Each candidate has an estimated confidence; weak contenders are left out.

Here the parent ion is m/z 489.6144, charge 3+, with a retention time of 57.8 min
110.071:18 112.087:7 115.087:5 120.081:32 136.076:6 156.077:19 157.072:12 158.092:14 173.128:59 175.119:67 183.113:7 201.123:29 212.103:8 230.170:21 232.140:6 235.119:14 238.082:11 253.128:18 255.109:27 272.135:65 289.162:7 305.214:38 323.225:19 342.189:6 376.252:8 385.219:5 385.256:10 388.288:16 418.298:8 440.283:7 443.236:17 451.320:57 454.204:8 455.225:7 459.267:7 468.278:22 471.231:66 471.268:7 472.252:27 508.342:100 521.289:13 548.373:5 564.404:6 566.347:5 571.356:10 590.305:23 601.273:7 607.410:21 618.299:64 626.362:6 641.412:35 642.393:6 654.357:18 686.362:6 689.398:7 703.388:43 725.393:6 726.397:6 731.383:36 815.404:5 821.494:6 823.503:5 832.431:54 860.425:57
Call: RANEFLEVGK[TMTpro]
Confidence: high
Calculated monoisotopic mass: 1465.8214 Da | Share of listed intensity explained: 48% | Cleavages seen: 7 of 9 | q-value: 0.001 | Protein: Eukaryotic translation initiation factor 3 subunit A (Eif3a, P23116) | Protein positions: 14-23
Labelled peaks: y2 at 508.342; b4 at 471.231; b5 at 618.299; y1 at 451.320; b7 at 860.425; a7 at 832.431; a6 at 703.388; whole tag at 305.214; b6 at 731.383; imm(F) at 120.081; a5 at 590.305; y3 at 607.410; a4 at 443.236; b4-NH3 at 454.204; imm(R-NH3) at 112.087; b5-NH3 at 601.273; b3 at 342.189

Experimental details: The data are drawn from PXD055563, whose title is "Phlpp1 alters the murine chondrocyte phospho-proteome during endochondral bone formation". In terms of species, the sample is from Mus musculus. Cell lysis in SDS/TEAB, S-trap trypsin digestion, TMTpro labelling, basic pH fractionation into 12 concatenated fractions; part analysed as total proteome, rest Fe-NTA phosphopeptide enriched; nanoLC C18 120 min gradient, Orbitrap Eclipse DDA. Conditions of this sample: material: chondrocytes; extract: total protein (unenriched); fraction: 08. Proteins were cut into peptides with trypsin.